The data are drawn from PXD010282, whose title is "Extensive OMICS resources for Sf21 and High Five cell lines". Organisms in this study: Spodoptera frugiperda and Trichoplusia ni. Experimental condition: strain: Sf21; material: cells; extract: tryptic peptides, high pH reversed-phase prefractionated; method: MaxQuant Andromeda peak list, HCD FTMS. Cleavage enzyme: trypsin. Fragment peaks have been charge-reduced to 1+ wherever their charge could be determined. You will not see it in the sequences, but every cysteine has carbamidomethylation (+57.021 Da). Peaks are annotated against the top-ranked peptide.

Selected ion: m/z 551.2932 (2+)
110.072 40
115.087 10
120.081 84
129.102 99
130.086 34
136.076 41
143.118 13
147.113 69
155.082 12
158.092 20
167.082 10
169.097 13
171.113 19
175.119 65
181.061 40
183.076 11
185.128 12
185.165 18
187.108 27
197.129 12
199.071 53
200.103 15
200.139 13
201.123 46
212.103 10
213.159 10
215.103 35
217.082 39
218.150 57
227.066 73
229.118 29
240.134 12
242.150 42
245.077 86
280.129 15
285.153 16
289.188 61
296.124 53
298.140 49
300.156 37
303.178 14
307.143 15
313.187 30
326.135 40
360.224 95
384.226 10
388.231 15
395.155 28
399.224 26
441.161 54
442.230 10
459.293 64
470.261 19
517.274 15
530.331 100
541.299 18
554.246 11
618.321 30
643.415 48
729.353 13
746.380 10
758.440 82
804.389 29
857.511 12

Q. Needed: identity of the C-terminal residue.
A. The residue is lysine (K).

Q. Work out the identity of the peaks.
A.
- 129.102: y1-H2O
- 130.086: y1-NH3
- 143.118: int(AV-CO)
- 147.113: y1
- 171.113: int(AV)
- 185.128: int(LA)
- 187.108: int(DV-CO)
- 200.139: y2-H2O
- 201.123: y2-NH3
- 215.103: int(DV)
- 217.082: a2
- 218.150: y2
- 227.066: b2-H2O
- 229.118: int(DL)
- 242.150: int(AVA)
- 245.077: b2
- 289.188: y3
- 300.156: int(DLA)
- 313.187: int(AVAA)
- 326.135: b3-H2O
- 360.224: y4
- 399.224: int(VDLA)
- 441.161: b4-H2O
- 459.293: y5
- 530.331: y6
- 554.246: b5-H2O
- 643.415: y7
- 758.440: y8
- 857.511: y9

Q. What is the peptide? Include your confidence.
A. EDVDLAVAAAK
ID confidence: 99%

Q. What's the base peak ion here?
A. m/z 530.331, ion y6, the last 6 residues (AVAAAK), charge 1+.

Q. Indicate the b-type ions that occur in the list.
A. b2.

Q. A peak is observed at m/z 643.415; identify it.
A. The signal at m/z 643.415 is annotated y7: the last 7 residues (LAVAAAK), charge 1+.

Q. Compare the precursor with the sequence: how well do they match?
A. m/z (calc) = 551.2930; error = +0.4 ppm.